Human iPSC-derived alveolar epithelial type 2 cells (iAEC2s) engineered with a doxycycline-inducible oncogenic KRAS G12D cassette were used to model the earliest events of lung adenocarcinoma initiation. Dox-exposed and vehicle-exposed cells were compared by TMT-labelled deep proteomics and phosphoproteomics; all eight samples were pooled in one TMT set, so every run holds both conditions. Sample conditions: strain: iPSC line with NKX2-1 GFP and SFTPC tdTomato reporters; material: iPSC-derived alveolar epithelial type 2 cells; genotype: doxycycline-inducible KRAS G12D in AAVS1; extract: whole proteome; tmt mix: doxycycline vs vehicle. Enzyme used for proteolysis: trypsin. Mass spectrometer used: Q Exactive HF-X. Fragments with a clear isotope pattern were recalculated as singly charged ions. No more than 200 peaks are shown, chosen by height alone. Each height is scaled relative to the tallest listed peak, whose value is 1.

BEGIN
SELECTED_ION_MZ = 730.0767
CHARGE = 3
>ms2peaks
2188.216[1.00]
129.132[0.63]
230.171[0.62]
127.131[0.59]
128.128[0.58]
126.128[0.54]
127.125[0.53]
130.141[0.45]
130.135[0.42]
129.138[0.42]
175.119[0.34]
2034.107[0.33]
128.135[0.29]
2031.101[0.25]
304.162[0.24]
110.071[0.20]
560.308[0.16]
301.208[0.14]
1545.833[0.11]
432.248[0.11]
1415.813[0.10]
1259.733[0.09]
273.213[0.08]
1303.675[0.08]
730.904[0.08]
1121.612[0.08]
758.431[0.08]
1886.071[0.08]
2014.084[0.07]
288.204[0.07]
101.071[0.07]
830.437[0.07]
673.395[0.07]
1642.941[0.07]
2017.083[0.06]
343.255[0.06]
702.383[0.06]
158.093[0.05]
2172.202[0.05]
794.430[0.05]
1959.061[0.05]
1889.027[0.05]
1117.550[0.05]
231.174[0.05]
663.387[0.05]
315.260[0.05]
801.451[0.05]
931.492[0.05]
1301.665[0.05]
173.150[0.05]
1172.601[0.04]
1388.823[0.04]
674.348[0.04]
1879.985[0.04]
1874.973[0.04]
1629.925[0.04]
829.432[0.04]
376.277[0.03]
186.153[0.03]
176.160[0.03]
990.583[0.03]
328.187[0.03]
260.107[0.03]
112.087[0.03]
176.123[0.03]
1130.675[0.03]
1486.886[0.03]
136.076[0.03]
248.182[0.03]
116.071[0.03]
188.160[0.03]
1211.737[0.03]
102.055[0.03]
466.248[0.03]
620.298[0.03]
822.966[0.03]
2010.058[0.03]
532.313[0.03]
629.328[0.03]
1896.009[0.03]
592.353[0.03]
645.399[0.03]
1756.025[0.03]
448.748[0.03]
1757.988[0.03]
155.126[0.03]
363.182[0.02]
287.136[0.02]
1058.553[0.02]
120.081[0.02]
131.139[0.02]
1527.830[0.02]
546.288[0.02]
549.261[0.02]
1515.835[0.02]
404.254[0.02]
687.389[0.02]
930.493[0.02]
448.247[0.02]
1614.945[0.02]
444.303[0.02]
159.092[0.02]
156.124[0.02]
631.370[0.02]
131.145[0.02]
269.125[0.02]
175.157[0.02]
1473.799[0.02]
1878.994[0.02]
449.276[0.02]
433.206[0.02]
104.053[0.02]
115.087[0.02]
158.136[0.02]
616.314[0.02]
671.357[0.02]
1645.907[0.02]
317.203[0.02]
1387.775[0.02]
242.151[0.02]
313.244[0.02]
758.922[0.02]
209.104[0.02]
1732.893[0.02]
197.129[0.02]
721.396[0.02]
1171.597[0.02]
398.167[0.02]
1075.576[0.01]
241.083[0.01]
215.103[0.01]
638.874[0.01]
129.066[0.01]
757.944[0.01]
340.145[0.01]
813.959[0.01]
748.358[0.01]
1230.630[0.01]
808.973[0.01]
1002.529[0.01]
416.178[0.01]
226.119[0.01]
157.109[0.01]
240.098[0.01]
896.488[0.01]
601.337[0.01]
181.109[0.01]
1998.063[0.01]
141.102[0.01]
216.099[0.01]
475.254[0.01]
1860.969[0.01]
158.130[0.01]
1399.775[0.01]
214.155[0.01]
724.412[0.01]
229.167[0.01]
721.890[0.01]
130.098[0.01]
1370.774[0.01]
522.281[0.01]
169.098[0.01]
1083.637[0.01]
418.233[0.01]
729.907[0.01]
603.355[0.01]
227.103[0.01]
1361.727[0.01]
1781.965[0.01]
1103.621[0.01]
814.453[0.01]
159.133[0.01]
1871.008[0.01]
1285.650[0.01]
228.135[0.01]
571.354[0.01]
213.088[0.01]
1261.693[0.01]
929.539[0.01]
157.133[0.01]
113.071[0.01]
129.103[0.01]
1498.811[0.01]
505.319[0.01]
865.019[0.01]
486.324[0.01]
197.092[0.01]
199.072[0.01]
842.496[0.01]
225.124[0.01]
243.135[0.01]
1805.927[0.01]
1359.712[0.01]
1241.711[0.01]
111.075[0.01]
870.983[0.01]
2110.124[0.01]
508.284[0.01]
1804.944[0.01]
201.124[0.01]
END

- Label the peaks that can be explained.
  101.071 [imm. Q], 102.055 [imm. E], 104.053 [imm. M], 112.087 [imm. R-NH3], 126.128 [reporter ion], 127.125 [reporter ion], 127.131 [reporter ion], 128.128 [reporter ion], 128.135 [reporter ion], 129.132 [reporter ion], 129.138 [reporter ion], 130.135 [reporter ion], 130.141 [reporter ion], 131.139 [reporter ion], 131.145 [reporter ion], 157.109 [y1-H2O], 158.093 [y1-NH3], 175.119 [y1], 176.123 [y1 iso1], 230.171 [cleaved tag], 231.174 [cleaved tag iso1], 273.213 [a1], 287.136 [y2-NH3], 301.208 [b1], 304.162 [y2], 404.254 [a2], 416.178 [y3-NH3], 432.248 [b2], 433.206 [y3], 532.313 [a3], 546.288 [y4], 560.308 [b3], 645.399 [a4], 673.395 [b4], 674.348 [y5], 757.944 [b9++], 801.451 [b5], 930.493 [b6], 1058.553 [b7], 1130.675 [y7], 1241.711 [y8-NH3], 1387.775 [y9], 1415.813 [b8], 1498.811 [y10-NH3], 1515.835 [y10], 1614.945 [a10], 1642.941 [b10], 1756.025 [b11], 1871.008 [y13-NH3], 2188.216 [parent]

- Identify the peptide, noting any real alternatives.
  [+229.1629]-AMQIQEQK[+229.1629]VQLEER
How sure: 99%